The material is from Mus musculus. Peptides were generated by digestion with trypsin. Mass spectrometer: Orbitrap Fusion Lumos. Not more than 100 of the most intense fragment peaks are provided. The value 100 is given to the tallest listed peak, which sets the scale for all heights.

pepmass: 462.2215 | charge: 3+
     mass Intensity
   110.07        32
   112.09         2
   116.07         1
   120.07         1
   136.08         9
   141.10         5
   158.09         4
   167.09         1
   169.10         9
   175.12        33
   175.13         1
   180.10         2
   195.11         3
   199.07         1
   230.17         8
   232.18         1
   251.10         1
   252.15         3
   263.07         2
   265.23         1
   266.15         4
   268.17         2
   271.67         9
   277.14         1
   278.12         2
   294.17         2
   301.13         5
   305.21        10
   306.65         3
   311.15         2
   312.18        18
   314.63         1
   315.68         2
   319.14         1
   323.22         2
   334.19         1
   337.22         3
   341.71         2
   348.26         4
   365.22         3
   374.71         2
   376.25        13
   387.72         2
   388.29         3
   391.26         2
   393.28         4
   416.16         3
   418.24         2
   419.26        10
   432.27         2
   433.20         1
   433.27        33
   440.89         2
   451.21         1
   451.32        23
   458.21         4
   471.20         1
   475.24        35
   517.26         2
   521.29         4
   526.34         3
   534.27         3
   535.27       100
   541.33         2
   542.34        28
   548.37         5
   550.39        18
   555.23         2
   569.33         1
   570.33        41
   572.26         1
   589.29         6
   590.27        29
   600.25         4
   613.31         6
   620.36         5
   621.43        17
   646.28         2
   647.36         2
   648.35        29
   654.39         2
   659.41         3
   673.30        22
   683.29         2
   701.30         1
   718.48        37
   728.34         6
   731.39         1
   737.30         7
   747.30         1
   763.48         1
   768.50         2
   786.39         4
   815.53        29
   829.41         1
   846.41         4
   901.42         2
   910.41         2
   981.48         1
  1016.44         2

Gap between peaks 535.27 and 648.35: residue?
Between the peaks lies a gap of 113.08, matching leucine or isoleucine (L/I), for which the residue mass is 113.08.

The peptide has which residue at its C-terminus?
R (arginine).

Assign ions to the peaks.
175.12 -> y1 +R, 312.18 -> y2 +H, 475.24 -> y3 +Y, 590.27 -> y4 +D, 737.30 -> y5 +M[+15.9949], 535.27 -> b2 +[+304.2071]-DD, 648.35 -> b3 +L, 910.41 -> b5 +M[+15.9949]D, 158.09 -> y1-NH3, 294.17 -> y2-H2O, 458.21 -> y3-NH3, 572.26 -> y4-H2O, 673.30 -> y5-CH4SO, 786.39 -> y6-CH4SO, 901.42 -> y7-CH4SO, 517.26 -> b2-H2O, 731.39 -> b4-CH4SO, 846.41 -> b5-CH4SO, 620.36 -> a3, 440.89 -> prec-CH4SO(3+), 416.16 -> int(DYH), 110.07 -> H immonium, 112.09 -> R-NH3 immonium, 136.08 -> Y immonium, 305.21 -> intact tag

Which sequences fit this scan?
[+304.2071]-DDLM[+15.9949]DYHR, 99%

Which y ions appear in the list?
y1, y2, y3, y4 and y5.

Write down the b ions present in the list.
b2, b3 and b5.

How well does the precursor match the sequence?
The m/z should be 462.2211 in theory, so the error is +0.9 ppm.